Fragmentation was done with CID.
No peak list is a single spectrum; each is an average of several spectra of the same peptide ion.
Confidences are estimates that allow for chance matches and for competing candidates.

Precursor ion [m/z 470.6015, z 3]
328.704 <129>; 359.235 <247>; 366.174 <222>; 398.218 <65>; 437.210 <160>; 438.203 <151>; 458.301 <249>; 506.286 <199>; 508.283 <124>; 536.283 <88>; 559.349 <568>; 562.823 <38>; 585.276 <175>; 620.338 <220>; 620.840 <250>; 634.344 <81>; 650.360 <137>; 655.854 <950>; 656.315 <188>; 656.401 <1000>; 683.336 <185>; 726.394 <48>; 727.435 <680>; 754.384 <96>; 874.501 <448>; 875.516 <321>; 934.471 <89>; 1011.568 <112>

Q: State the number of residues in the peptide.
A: 13 residues in total.

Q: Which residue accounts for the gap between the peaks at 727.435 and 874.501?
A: A difference of 147.066 is observed; it matches phenylalanine (F), residue mass 147.068.

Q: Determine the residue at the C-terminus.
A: It is arginine (R).

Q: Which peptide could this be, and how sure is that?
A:
- VADIHFAPTVALR | 99%

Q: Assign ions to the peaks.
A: y(6)++ (328.70); y(3) (359.24); int DIH (366.17); int IHF (398.22); int ADIH (437.21); y(4) (458.30); y(9)++ (506.29); a(5) (508.28); b(5) (536.28); y(5) (559.35); y(10)++ (562.82); y(11)++ (620.34); y(11)++ isotope (620.84); y(12)++ (655.85); y(6) (656.40); b(6) (683.34); a(7) (726.39); y(7) (727.44); b(7) (754.38); y(8) (874.50); y(8) isotope (875.52); b(9)-H2O (934.47); y(9) (1011.57)

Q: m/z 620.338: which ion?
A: mz=620.338; ion=y(11)++; description=the last 11 residues (DIHFAPTVALR), charge 2+

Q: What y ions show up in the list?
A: y3, y4, y5, y6, y7, y8, y9, y10, y11 and y12.